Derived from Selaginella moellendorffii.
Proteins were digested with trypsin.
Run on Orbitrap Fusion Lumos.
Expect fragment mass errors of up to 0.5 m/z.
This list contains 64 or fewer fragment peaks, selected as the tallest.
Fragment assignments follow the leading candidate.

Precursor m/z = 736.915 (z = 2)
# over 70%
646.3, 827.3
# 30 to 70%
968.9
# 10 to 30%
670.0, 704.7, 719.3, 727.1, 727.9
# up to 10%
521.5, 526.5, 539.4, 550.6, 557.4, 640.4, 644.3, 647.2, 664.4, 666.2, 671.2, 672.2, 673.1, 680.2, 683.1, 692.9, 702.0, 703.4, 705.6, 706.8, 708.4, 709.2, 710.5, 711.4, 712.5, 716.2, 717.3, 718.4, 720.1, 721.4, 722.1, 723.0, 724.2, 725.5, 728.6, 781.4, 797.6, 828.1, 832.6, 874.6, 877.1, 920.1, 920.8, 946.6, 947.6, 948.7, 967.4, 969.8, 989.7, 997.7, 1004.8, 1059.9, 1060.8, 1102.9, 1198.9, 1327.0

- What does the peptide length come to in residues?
  The peptide is 12 residues long.

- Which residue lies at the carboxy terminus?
  Residue: lysine (K).

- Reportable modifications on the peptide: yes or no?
  No, none to report.

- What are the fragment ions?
  * 646.3 = y5
* 827.3 = b7
* 727.9 = parent-H2O^2+
* 647.2 = y5 M+1
* 828.1 = b7 M+1

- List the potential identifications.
  KELLEDVEELKK
Posterior probability: 0.95

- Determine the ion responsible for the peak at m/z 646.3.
  Ion: y5. m/z: 646.3. Corresponds to the last 5 residues (EELKK), charge 1+.

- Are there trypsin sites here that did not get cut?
  2 found, after K1 and K11.